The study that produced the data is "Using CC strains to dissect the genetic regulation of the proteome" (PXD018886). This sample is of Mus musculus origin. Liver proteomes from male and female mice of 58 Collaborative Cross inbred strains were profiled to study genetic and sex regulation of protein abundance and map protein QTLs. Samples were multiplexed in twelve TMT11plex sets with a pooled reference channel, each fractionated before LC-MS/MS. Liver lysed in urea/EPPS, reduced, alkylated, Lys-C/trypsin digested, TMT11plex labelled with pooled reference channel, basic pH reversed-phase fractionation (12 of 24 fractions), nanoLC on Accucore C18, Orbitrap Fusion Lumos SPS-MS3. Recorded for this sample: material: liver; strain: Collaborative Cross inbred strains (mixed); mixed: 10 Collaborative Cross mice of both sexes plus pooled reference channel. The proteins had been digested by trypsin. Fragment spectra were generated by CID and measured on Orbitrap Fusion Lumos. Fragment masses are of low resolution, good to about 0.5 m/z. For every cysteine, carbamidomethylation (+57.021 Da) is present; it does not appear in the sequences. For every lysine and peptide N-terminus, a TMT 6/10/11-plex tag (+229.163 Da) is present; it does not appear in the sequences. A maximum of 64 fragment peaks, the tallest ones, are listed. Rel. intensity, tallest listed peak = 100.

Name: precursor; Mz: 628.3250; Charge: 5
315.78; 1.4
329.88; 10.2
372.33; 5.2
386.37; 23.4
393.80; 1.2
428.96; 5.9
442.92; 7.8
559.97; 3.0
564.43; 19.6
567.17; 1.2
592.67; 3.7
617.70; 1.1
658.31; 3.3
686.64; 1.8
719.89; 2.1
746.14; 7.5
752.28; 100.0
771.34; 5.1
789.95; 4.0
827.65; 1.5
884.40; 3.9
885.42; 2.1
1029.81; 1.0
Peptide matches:
- HYQIIPVEDDGELFHTLDDGHTK	0.90
Formula: C135[13C]8H215N33[15N]2O44
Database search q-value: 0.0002
Observed mass: 3136.589 Da
Order not shown by the fragments: H1-Q3, V7-K23
What each peak is:
315.78; 1.4 <none>
329.88; 10.2 <b3 2+>
372.33; 5.2 <none>
386.37; 23.4 <b4 2+>
393.80; 1.2 <none>
428.96; 5.9 <none>
442.92; 7.8 <b5 2+>
559.97; 3.0 <none>
564.43; 19.6 <none>
567.17; 1.2 <none>
592.67; 3.7 <none>
617.70; 1.1 <none>
658.31; 3.3 <b3>
686.64; 1.8 <none>
719.89; 2.1 <y17 3+>
746.14; 7.5 <none>
752.28; 100.0 <y18 3+>
771.34; 5.1 <b4>
789.95; 4.0 <y19 3+>
827.65; 1.5 <none>
884.40; 3.9 <none>
885.42; 2.1 <none>
1029.81; 1.0 <none>